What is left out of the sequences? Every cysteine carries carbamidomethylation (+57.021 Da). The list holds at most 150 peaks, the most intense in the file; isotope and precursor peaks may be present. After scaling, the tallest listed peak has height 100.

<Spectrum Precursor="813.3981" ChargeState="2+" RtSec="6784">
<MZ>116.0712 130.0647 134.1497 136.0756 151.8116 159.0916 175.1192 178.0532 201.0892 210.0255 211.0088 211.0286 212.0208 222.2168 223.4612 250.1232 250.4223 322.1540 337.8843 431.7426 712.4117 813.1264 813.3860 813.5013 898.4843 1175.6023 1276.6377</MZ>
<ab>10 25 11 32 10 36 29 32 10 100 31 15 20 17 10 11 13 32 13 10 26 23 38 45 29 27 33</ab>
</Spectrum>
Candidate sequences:
1) WYTNYWTLHSVR: 0.90
Elemental formula: C78H104N20O19 | Monoisotopic mass: 1624.7787 Da | Backbone bonds with an ion: 5 of 11 | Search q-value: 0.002 | Protein match: Uncharacterized protein (LtaPh_2824300, A0A640KLN4) | Organism: Leishmania tarentolae | Observed mass: 1624.782 Da | Order not shown by the fragments: W1-Y2, N4-Y5, T7-V11
What each peak is: 136.0756 = imm(Y), 159.0916 = imm(W), 175.1192 = y_1, 322.1540 = a_2, 712.4117 = y_6, 898.4843 = y_7, 1175.6023 = y_9, 1276.6377 = y_10

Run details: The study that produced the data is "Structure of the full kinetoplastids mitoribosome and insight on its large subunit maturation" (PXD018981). Species listed for the study: Leishmania tarentolae and Trypanosoma cruzi cruzi. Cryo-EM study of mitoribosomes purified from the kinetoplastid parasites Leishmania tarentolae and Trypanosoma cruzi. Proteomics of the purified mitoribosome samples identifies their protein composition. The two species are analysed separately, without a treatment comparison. enzyme=trypsin. Instrument: Q Exactive, HCD.